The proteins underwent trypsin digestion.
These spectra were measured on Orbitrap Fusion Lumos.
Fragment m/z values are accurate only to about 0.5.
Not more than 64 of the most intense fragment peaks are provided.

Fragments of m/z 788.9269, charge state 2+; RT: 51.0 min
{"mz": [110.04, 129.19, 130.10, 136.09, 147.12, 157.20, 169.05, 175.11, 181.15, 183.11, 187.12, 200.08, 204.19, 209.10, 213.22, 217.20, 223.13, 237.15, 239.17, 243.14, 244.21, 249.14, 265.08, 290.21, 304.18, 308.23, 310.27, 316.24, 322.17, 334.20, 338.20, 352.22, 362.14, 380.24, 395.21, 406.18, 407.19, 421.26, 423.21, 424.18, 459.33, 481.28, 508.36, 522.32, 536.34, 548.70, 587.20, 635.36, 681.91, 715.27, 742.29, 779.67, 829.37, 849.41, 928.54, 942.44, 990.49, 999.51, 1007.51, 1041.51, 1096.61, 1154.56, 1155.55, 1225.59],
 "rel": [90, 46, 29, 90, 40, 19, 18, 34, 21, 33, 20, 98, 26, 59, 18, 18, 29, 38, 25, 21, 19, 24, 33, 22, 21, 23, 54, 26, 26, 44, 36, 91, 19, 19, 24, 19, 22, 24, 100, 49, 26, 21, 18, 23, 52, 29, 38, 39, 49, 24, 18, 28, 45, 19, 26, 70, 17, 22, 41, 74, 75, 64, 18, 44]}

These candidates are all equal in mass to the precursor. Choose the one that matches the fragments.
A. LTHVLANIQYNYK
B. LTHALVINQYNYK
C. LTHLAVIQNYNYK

Answer: B, LTHALVINQYNYK.

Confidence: 0.99
Assigned peaks: H immonium at 110.04, Y immonium at 136.09, y1 at 147.12, a2 at 187.12, y2 at 310.27, b3-H2O at 334.20, b3 at 352.22, a4 at 395.21, y3-H2O at 406.18, y3-NH3 at 407.19, b4 at 423.21, a5 at 508.36, b5 at 536.34, y4 at 587.20, b6 at 635.36, y11 2+ at 681.91, y5 at 715.27, y6 at 829.37, y7 at 942.44, b9 at 990.49, y8 at 1041.51, y9 at 1154.56, y9 isotope at 1155.55, y10 at 1225.59